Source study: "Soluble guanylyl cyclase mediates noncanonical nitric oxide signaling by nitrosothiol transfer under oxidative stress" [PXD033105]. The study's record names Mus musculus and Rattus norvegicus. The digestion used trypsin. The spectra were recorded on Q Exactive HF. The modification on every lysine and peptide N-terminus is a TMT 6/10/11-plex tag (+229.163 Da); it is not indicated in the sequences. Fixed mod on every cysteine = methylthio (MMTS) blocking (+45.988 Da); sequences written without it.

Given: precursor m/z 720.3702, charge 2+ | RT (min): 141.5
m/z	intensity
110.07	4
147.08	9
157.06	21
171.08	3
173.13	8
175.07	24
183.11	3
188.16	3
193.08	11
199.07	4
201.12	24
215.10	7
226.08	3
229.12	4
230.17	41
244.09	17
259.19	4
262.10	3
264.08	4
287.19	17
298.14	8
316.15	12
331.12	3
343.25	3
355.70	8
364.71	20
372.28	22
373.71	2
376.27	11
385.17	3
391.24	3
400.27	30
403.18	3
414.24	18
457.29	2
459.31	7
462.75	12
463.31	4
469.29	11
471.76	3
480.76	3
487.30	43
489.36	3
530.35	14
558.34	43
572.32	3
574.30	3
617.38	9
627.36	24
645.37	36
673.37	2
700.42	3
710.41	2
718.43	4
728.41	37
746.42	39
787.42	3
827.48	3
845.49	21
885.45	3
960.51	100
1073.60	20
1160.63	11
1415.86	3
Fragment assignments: 193.08 -> y2 +SS | 287.19 -> b1 +G | 400.27 -> b2 +L | 487.30 -> b3 +S | 558.34 -> b4 +A | 645.37 -> b5 +S | 746.42 -> b6 +T | 845.49 -> b7 +V | 960.51 -> b8 +D | 1073.60 -> b9 +L | 1160.63 -> b10 +S | 175.07 -> y2-H2O | 262.10 -> y3-H2O | 469.29 -> b3-H2O | 627.36 -> b5-H2O | 728.41 -> b6-H2O | 827.48 -> b7-H2O | 259.19 -> a1 | 372.28 -> a2 | 459.31 -> a3 | 530.35 -> a4 | 617.38 -> a5 | 718.43 -> a6 | 173.13 -> internal LS-CO | 183.11 -> internal LS-H2O | 201.12 -> internal LS | 215.10 -> internal VD | 229.12 -> internal DL | 298.14 -> internal TVD-H2O | 316.15 -> internal TVD | 403.18 -> internal STVD | 230.17 -> cleaved tag
Suggested sequence: GLSASTVDLSSSS
Estimated confidence: near certain, 99%
Modifications: only the fixed ones | Molecular formula: C56[13C]4H103N14[15N]O25 | Explained intensity: 78% | Bond coverage: 11 of 12 | Neutral mass: 1438.726 Da | Order not fixed by the main ion series: none